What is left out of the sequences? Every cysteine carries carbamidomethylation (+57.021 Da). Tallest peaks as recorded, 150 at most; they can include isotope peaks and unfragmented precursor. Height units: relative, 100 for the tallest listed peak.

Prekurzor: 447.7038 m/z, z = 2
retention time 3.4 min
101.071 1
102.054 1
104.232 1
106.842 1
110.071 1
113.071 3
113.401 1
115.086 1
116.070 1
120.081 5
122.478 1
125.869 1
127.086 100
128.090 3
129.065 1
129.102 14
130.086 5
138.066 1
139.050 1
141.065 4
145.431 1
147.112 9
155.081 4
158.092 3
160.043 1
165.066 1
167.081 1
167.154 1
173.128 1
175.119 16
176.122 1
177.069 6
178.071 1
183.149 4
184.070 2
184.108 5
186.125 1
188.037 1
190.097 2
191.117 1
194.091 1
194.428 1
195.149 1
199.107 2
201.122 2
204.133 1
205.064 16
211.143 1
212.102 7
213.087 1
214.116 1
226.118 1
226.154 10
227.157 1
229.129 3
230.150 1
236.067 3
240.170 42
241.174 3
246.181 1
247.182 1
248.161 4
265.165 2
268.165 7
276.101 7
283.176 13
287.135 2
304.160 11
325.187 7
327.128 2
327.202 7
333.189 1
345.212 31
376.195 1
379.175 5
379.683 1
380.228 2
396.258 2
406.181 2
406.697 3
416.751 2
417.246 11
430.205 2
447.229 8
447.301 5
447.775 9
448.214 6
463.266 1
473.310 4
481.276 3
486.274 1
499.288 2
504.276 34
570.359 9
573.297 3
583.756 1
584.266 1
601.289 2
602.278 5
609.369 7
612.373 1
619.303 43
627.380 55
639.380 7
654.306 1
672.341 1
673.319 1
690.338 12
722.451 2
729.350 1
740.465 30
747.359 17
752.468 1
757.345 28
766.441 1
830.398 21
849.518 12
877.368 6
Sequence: M[Oxidation]GASDIER
Reliability: 98%
Other candidates: nothing close
Modified residues: oxidation on M1; Monoisotopic mass: 893.3913 Da; Bond coverage: 6 of 7; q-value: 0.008; Measured neutral mass: 893.393 Da; Order not shown by the fragments: S4-D5
Labelled peaks: 619.303 (y(5)), 747.359 (y(7)), 175.119 (y(1)), 205.064 (b(2)), 690.338 (y(6)), 304.160 (y(2)), 417.246 (y(3)), 276.101 (b(3)), 212.102 (b(3)-CH4SO), 177.069 (a(2)), 602.278 (y(5)-NH3), 141.065 (b(2)-CH4SO), 158.092 (y(1)-NH3), 287.135 (y(2)-NH3), 601.289 (y(5)-H2O), 729.350 (y(7)-H2O), 673.319 (y(6)-NH3), 102.054 (E immonium), 178.071 (a(2) iso1), 176.122 (y(1) iso1)

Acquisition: Proteolysis: trypsin. Analysis was carried out on Orbitrap Fusion Lumos.